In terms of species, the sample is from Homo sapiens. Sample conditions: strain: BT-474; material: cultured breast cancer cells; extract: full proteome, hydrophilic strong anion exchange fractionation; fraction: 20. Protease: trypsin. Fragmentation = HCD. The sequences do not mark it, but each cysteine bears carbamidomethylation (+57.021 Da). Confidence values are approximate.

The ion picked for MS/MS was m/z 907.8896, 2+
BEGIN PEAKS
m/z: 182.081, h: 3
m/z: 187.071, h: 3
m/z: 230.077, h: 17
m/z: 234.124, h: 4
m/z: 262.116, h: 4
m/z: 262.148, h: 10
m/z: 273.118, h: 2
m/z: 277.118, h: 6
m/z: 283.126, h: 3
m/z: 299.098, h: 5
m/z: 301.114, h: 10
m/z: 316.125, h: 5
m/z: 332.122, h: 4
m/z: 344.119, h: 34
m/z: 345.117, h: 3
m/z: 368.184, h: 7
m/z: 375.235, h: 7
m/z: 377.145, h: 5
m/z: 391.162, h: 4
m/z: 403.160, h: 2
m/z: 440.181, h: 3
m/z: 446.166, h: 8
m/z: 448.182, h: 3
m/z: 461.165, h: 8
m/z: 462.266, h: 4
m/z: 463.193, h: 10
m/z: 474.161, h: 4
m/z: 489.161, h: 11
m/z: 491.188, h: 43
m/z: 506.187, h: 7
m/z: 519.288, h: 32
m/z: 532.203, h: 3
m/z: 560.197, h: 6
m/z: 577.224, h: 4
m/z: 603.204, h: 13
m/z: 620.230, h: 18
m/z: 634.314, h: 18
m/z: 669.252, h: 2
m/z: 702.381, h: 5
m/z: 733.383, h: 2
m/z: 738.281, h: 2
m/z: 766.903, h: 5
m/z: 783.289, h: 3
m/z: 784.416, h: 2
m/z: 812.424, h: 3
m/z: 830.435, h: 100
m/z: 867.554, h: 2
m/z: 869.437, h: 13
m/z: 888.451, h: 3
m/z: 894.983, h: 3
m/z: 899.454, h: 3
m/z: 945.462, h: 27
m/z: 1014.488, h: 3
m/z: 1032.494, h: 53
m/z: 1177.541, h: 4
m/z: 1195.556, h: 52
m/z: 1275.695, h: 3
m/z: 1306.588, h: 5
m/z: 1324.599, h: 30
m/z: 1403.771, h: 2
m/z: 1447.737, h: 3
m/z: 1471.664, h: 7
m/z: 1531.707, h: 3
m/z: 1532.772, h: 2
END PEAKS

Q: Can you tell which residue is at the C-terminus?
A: The residue is arginine (R).

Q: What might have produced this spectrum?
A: [Carbamyl]-ADNFEYSDPVDGSISR, probability 99%

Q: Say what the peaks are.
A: 262.148 is y(2), 375.235 is y(3), 462.266 is y(4), 519.288 is y(5), 634.314 is y(6), 733.383 is y(7), 830.435 is y(8), 945.462 is y(9), 1032.494 is y(10), 1195.556 is y(11), 1324.599 is y(12), 1471.664 is y(13), 230.077 is b(2), 344.119 is b(3), 491.188 is b(4), 620.230 is b(5), 783.289 is b(6), 812.424 is y(8)-H2O, 1014.488 is y(10)-H2O, 1177.541 is y(11)-H2O, 1306.588 is y(12)-H2O, 474.161 is b(4)-NH3, 603.204 is b(5)-NH3, 316.125 is a(3), 463.193 is a(4), 234.124 is int. NF-CO, 262.116 is int. NF, 277.118 is int. FE, 377.145 is int. DNF, 391.162 is int. NFE, 440.181 is int. FEY, 506.187 is int. DNFE

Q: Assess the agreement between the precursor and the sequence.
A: Computed m/z 907.8950, giving -6.0 ppm error.

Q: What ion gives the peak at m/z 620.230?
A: The signal at m/z 620.230 corresponds to b(5), namely the first 5 residues (ADNFE), charge 1+.

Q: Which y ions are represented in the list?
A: y2, y3, y4, y5, y6, y7, y8, y9, y10, y11, y12 and y13.